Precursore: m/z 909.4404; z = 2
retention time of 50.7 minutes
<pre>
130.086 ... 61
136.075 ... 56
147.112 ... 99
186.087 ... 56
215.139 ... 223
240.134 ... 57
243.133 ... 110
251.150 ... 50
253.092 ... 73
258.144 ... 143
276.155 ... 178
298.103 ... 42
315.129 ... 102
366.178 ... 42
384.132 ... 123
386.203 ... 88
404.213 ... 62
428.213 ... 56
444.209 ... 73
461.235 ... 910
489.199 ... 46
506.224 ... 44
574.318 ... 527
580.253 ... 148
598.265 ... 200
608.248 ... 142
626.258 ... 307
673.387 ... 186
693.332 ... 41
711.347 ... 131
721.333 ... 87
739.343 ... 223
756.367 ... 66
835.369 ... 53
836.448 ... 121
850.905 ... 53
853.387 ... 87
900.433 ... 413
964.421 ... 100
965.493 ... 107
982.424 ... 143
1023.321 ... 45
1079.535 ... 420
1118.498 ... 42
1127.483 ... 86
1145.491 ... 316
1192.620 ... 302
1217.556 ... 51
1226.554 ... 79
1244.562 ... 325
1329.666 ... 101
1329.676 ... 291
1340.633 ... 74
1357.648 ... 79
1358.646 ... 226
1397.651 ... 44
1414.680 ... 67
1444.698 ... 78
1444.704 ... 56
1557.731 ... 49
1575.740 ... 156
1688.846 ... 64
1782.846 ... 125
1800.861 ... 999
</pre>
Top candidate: EIMDHLNEYVIGQEK
Probability correct: 0.99
Modifications: none
Elemental formula: C79H124N20O27S
Calculated mass: 1816.8665 Da
Explained intensity: 77%
From protein: ATP-dependent Clp protease ATP-binding subunit ClpX (clpX, P63789)
Protein's organism: Staphylococcus aureus
Stretches of unproven order: E1-I2
Fragment assignments: y1-NH3 130.086; imm. Y 136.075; y1 147.112; internal GQ 186.087; a2 215.139; b2 243.133; internal HL 251.150; internal DH 253.092; y2-H2O 258.144; y2 276.155; internal GQE 315.129; internal DHL 366.178; internal MDH 384.132; y3-H2O 386.203; y3 404.213; internal IGQE 428.213; y4-NH3 444.209; y4 461.235; b4 489.199; internal NEYV 506.224; y5 574.318; a5 598.265; b5-H2O 608.248; b5 626.258; y6 673.387; a6 711.347; b6-H2O 721.333; b6 739.343; b7-H2O 835.369; y7 836.448; b7 853.387; precursor-H2O^2 900.433; b8-H2O 964.421; y8 965.493; b8 982.424; y9 1079.535; b9-H2O 1127.483; b9 1145.491; y10 1192.620; b10-H2O 1226.554; b10 1244.562; y11 1329.676; b11 1357.648; y12 1444.704; y13-H2O 1557.731; y13 1575.740

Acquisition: Derived from Staphylococcus aureus. Experimental condition: extract: insoluble protein fraction, trypsin digest. Digestion: trypsin. Measured on Q Exactive.